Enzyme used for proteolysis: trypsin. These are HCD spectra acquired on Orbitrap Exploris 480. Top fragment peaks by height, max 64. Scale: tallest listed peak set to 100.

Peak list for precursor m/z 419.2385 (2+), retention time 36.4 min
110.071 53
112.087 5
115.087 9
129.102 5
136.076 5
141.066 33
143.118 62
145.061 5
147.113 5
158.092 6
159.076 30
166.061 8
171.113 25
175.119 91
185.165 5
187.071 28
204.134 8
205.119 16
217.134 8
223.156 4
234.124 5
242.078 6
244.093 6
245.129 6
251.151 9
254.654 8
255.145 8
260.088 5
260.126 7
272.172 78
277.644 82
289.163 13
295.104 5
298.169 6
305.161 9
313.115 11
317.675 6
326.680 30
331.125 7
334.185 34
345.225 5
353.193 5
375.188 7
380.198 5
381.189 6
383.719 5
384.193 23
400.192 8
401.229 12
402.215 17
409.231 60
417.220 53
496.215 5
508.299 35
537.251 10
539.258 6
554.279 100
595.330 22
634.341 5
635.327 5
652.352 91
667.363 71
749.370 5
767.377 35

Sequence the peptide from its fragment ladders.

The 2+ precursor ion, m/z 419.2385, has neutral mass 836.462 Da.

y series, read from the C-terminus, beginning at water plus a proton (19.018):
y1 175.119: +156.101 = R
y2 289.163: +114.044 = N
y3 417.220: +128.057 = Q
y4 554.279: +137.059 = H
y5 667.363: +113.084 = L/I
From: last y ion; to: whole peptide (MH+); difference: 170.11 = a gap that fits A + V, or G + L/I (order open)

Result: {170.11}LHQNR, incomplete where a mass is shown. Leu and Ile weigh the same, so both are written L.

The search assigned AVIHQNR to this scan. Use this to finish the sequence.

AV weighs 170.106, for the gap of 170.11.
The peptide's calculated mass is 836.462 Da.

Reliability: almost certain
Annotated peaks: 110.071: immonium H, 112.087: immonium R-NH3, 143.118: a2, 158.092: y1-NH3, 171.113: b2, 175.119: y1, 223.156: internal IH-CO, 251.151: internal IH, 277.644: y4^2+, 289.163: y2, 334.185: y5^2+, 383.719: y6^2+, 400.192: y3-NH3, 417.220: y3, 537.251: y4-NH3, 554.279: y4, 667.363: y5